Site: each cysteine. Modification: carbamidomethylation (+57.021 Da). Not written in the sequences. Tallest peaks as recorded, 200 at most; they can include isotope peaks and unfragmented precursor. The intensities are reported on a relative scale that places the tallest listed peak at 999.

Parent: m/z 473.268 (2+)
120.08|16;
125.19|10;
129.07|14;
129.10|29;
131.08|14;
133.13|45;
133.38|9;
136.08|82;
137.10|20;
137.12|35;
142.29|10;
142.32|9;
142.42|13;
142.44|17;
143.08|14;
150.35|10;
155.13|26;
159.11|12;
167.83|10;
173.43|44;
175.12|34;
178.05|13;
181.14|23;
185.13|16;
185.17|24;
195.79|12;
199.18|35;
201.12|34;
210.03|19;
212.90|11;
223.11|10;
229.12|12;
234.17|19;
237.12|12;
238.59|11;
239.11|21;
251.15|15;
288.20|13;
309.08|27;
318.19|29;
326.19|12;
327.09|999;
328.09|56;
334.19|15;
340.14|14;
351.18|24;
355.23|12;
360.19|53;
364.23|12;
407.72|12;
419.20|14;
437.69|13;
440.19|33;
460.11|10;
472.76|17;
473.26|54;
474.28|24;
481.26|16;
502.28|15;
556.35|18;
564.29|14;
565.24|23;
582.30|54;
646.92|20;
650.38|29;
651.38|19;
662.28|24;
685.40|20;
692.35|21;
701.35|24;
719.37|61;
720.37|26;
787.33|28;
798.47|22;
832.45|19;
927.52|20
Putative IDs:
* ILHTYYK[Label:13C(6)15N(2)] 99%
Molecular formula: C40[13C]6H68N8[15N]2O11; Intensity explained: 20%; Bonds covered: 6 of 6; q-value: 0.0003; Observed mass: 944.521 Da; Order not fixed by the main ion series: none
What each peak is:
136.08 → Y immonium
137.12 → y1-H2O
155.13 → y1
199.18 → a2
318.19 → y2
351.18 → y5-H2O++
360.19 → y5++
364.23 → b3
407.72 → y6-H2O++
481.26 → y3
564.29 → y4-H2O
582.30 → y4
701.35 → y5-H2O
719.37 → y5
720.37 → y5 M+1
832.45 → y6

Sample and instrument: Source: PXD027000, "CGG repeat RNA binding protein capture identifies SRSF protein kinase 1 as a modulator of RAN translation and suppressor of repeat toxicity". Origin (species): Homo sapiens. Sample details: strain: HEK293T; material: cells; extract: FLAG pull-down of PP7-tagged RNA. Peptides were generated by digestion with trypsin. The spectra come from Orbitrap Fusion, and fragmentation was by HCD.